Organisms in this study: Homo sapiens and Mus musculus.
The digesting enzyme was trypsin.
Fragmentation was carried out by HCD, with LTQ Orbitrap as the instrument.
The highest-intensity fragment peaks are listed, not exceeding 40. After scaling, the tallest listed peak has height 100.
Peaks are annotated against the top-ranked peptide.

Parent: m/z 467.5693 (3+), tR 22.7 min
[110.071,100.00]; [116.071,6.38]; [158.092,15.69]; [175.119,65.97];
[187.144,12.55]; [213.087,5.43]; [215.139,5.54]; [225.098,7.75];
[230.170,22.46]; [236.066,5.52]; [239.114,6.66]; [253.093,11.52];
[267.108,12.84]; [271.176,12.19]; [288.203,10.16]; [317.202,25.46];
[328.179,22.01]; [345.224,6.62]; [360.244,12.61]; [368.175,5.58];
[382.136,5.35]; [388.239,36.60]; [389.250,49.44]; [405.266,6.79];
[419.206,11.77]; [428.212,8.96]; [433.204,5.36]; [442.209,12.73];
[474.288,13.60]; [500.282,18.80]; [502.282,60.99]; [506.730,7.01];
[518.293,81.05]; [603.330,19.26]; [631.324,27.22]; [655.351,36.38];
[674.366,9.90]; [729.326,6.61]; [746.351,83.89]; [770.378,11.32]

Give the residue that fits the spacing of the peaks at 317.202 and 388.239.
It works out to 71.037, which fits alanine (A) (residue mass 71.037).

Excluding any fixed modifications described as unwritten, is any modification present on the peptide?
Yes (a TMT 6/10/11-plex tag on the N-terminus).

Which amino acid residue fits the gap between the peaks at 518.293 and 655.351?
Here the gap is 137.058, a match for histidine (H) with its residue mass of 137.059.

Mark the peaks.
y1 175.119, y2 288.203, y3 389.250, y4 518.293, y5 655.351, y5 2+ 328.179, y6 770.378, b1 317.202, b2 388.239, b3 502.282, b4 631.324, b5 746.351, b6 2+ 442.209, b7 2+ 506.730, y1-NH3 158.092, y2-NH3 271.176, y4-H2O 500.282, b5-NH3 729.326, b6-H2O 2+ 433.204, a2 360.244, a3 474.288, a4 603.330, int. TI-CO 187.144, int. TI 215.139, int. DH-CO 225.098, int. HE-CO 239.114, int. DH 253.093, int. HE 267.108, int. EDH 382.136, immonium H 110.071, tag ion 230.170

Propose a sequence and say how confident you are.
[TMT6plex]-SANEDHETIR (0.99)

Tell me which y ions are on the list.
y1, y2, y3, y4, y5 and y6.

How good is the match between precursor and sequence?
The calculated value is m/z 467.5704, and the resulting error is -2.4 ppm.

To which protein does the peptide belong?
eIF5-mimic protein 1 (BZW2, Q9Y6E2, Homo sapiens), residues 100 to 109; it is shared, with other genes numbering 1.